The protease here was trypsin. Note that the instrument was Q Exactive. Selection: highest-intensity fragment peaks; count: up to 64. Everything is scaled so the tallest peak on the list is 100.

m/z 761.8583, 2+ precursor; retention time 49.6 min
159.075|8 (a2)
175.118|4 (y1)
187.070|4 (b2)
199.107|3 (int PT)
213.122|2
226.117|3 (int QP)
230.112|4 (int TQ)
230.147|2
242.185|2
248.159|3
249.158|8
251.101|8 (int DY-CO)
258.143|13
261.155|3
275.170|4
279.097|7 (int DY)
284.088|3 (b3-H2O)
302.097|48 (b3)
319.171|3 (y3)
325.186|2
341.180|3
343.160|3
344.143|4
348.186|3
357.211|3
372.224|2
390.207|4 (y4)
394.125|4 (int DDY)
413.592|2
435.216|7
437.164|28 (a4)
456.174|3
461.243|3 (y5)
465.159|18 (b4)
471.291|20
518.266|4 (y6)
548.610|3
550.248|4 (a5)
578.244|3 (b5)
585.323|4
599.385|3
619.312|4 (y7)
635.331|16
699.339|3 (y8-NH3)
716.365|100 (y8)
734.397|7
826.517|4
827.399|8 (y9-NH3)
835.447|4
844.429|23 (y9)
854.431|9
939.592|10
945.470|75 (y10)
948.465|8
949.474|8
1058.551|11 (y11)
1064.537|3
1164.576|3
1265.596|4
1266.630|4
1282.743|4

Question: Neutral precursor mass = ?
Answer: 1521.702 Da = 2 × (m/z − 1.00728).

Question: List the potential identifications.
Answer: ADDYITQPTGAAGSR
P(correct): 99%

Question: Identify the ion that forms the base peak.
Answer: That peak, m/z 716.365, is y8: the last 8 residues (PTGAAGSR), charge 1+.

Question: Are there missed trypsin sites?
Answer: Missed sites: 0.

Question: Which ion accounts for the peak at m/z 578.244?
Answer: The m/z 578.244 peak is b5, meaning the first 5 residues (ADDYI), charge 1+.

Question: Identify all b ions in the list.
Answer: b2, b3, b4 and b5.